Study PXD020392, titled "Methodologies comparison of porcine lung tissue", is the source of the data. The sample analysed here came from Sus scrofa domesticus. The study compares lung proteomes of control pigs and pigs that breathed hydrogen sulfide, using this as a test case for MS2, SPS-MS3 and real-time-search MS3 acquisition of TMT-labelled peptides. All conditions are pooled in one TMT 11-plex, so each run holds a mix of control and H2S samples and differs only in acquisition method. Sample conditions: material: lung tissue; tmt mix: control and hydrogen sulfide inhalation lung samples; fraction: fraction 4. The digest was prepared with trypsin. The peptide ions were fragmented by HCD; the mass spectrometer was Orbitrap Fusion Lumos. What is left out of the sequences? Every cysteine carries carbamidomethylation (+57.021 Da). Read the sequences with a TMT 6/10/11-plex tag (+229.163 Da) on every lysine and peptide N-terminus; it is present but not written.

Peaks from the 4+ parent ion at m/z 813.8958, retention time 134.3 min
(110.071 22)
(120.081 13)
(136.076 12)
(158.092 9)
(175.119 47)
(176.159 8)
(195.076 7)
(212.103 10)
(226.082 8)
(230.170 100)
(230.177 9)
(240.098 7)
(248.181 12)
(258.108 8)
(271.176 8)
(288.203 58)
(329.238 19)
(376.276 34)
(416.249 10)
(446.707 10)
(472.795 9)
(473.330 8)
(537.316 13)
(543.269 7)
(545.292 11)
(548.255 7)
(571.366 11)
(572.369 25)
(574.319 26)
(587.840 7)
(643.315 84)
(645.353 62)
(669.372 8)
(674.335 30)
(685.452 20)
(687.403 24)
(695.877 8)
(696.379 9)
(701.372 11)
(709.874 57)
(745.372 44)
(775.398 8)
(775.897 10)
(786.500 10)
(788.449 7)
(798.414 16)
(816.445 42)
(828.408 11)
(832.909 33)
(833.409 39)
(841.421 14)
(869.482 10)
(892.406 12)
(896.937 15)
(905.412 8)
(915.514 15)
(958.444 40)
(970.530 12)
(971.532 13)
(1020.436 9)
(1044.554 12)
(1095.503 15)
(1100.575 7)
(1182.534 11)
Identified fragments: 175.12 (y1 +R) | 643.32 (y5) | 905.41 (y7 +FD) | 1020.44 (y8 +D) | 472.80 (b4++) | 537.32 (b5++ +E) | 587.84 (b6++ +T) | 645.35 (b7++ +D) | 709.87 (b8++ +E) | 775.40 (b9++ +M) | 832.91 (b10++ +D) | 896.94 (b11++ +Q) | 158.09 (y1-NH3) | 120.08 (F immonium) | 230.17 (cleaved tag) | 775.90 (b9++ iso1) | 833.41 (b10++ iso1)
Proposed peptide: KEVEETDEMDQVELVDFDPNQER (confidence 99%)
Modified residues: only the fixed ones
Molecular formula: C132[13C]8H220N32[15N]2O52S
Monoisotopic mass: 3251.5546 Da
Precursor mass error: -0.1 ppm
Backbone bonds with an ion: 12 of 22
Measured neutral mass: 3251.554 Da
Probable co-eluting peptide: WGTIEVENTSHCEFAYLR, charge 3, m/z 814.40; its peaks: 288.20 (y2) | 574.32 (b3) | 669.37 (y5) | 687.40 (b4) | 798.41 (y6) | 816.45 (b5) | 915.51 (b6) | 958.44 (y7) | 1044.55 (b7) | 1095.50 (y8) | 1182.53 (y9)